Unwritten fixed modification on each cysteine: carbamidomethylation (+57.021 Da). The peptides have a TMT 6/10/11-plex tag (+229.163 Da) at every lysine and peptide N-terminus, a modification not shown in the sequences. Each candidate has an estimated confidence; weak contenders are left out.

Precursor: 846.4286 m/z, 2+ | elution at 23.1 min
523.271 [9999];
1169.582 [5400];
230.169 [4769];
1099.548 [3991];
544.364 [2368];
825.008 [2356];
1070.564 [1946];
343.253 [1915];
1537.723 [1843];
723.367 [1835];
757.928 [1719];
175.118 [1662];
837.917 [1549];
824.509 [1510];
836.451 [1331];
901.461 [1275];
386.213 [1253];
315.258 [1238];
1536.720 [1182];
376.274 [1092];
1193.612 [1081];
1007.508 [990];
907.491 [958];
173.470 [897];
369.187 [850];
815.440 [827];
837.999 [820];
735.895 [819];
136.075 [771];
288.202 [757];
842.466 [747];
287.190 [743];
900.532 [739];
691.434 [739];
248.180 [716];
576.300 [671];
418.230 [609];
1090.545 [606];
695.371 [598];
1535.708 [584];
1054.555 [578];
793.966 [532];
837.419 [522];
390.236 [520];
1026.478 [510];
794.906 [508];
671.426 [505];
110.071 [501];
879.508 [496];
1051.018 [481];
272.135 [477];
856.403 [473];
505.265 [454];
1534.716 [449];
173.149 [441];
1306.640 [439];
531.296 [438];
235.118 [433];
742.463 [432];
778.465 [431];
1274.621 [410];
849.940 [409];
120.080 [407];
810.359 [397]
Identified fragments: y1 (175.12); y3 (386.21); y4 (523.27); y7 (856.40); y11 (1274.62); b1 (287.19); b2 (418.23); b4 (576.30); b5 (723.37); b6 (836.45); b7 (907.49); b8 (1054.56); b9 (1169.58); b10 (1306.64); y2-NH3 (272.14); y3-NH3 (369.19); y4-H2O (505.27); a2 (390.24); a5 (695.37); prec-H2O^2 (837.42); prec-NH3^2 (837.92); int. HP (235.12); imm H (110.07); imm F (120.08); intact tag (230.17)
Plausible peptides:
- GMGTFIAFDHPNR [99%]
Modified residues: only the fixed ones | Molecular formula: C73[13C]4H115N20[15N]O20S | Share of listed intensity explained: 49% | Cleavages seen: 10 of 12 | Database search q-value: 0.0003 | Source protein: 4-aminobutyrate aminotransferase (CTHT_0025770, G0S677) | Organism: Chaetomium thermophilum | Neutral mass: 1690.843 Da

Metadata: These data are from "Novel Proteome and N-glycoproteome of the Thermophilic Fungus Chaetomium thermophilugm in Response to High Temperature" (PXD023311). Species of origin: Thermochaetoides thermophila. Sample conditions: strain: CGMCC 3.17990; material: mycelium; medium: CCM medium; time: 3 days growth; temperature: 30, 50 and 55 °C mixed in one TMT set; fraction: 17. The digestion used trypsin. The mass spectrometer used was Q Exactive Plus, with HCD as the fragmentation method.